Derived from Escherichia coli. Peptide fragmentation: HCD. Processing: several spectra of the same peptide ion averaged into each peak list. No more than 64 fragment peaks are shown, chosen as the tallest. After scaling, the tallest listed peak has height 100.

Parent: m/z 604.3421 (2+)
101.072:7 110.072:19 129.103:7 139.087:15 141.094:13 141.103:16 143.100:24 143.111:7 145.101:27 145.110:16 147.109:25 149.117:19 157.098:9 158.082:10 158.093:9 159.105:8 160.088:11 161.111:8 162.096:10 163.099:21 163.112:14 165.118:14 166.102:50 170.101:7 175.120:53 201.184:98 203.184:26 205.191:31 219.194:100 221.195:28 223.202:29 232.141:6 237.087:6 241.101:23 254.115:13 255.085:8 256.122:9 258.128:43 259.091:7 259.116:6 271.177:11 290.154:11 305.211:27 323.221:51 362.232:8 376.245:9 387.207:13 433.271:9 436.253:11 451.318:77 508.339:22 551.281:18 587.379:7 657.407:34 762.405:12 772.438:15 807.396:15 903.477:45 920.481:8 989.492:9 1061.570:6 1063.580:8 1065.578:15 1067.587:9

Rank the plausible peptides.
#1 (itraq8)-MDQAGIIR (0.99)

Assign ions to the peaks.
175.120 y_1; 657.407 y_6; 772.438 y_7; 436.253 b_1; 551.281 b_2; 807.396 b_5; 920.481 b_6; 158.093 y_1-NH3; 271.177 y_2-NH3; 101.072 imm Q; 305.211 whole tag

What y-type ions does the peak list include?
y1, y6 and y7.